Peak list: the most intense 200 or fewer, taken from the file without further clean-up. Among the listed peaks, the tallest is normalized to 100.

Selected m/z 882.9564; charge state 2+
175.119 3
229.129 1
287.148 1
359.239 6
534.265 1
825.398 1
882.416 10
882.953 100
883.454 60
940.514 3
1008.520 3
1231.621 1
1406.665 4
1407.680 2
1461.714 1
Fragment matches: 175.119 -> y1, 359.239 -> y3, 940.514 -> y9, 1231.621 -> y11, 1461.714 -> y13, 534.265 -> b4, 825.398 -> b6, 1406.665 -> b12, 229.129 -> y2-17, 287.148 -> b2-17, 882.953 -> parent^2, 883.454 -> parent^2 M+1, 1407.680 -> b12 M+1
Putative peptide: FRTEYQPVNVGDIAR [very likely]
Mods: none
Formula: C78H121N23O24
Precursor error: +1.6 ppm
Explained intensity: 93%
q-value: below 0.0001
Protein's organism: Amycolatopsis mediterranei
Neutral mass: 1763.898 Da
Residues the ladder does not order: F1-R2, T3-E4, Y5-Q6, P7-D12, I13-A14

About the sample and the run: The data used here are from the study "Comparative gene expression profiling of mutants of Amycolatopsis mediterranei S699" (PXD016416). Sampled organism(s): Amycolatopsis mediterranei S699. Experimental condition: material: cells. Proteolysis: trypsin. Measurements were performed with Q Exactive as the instrument.